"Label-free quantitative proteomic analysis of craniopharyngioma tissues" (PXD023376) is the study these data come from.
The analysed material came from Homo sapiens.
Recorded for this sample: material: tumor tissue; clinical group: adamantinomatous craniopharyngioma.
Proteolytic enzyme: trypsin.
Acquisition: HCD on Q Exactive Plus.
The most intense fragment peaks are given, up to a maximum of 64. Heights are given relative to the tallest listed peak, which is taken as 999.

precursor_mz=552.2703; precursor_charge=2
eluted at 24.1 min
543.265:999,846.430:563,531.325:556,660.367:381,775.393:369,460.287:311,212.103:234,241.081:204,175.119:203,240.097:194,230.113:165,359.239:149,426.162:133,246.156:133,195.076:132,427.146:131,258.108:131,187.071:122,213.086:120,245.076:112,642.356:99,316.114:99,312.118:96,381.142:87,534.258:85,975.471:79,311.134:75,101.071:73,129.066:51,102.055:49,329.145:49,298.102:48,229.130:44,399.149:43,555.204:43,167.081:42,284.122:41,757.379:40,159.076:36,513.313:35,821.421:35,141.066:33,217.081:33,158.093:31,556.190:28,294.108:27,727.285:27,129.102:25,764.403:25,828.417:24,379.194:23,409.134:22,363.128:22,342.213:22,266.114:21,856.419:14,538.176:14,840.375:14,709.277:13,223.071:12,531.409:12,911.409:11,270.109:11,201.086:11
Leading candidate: QEADEATLAR (0.99)
Modified residues: none | Molecular formula: C44H74N14O19 | Monoisotopic mass: 1102.5255 Da | Intensity explained: 84% | Bonds covered: 9 of 9 | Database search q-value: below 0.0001 | Neutral mass: 1102.526 Da
Fragment matches: [(175.12, "y1"), (246.16, "y2"), (359.24, "y3"), (460.29, "y4"), (531.33, "y5"), (660.37, "y6"), (775.39, "y7"), (846.43, "y8"), (975.47, "y9"), (258.11, "b2"), (329.15, "b3"), (158.09, "y1-NH3"), (229.13, "y2-NH3"), (342.21, "y3-NH3"), (513.31, "y5-H2O"), (642.36, "y6-H2O"), (757.38, "y7-H2O"), (379.19, "y7-H2O(2+)"), (828.42, "y8-H2O"), (240.10, "b2-H2O"), (241.08, "b2-NH3"), (311.13, "b3-H2O"), (312.12, "b3-NH3"), (426.16, "b4-H2O"), (427.15, "b4-NH3"), (555.20, "b5-H2O"), (556.19, "b5-NH3"), (727.29, "b7-H2O"), (840.38, "b8-H2O"), (911.41, "b9-H2O"), (101.07, "a1"), (230.11, "a2"), (543.27, "precursor-H2O(2+)"), (159.08, "AD-CO internal"), (187.07, "AD internal"), (201.09, "EA internal"), (217.08, "DE-CO internal"), (245.08, "DE internal"), (298.10, "EAD-H2O internal"), (316.11, "EAD internal"), (102.06, "E immonium")]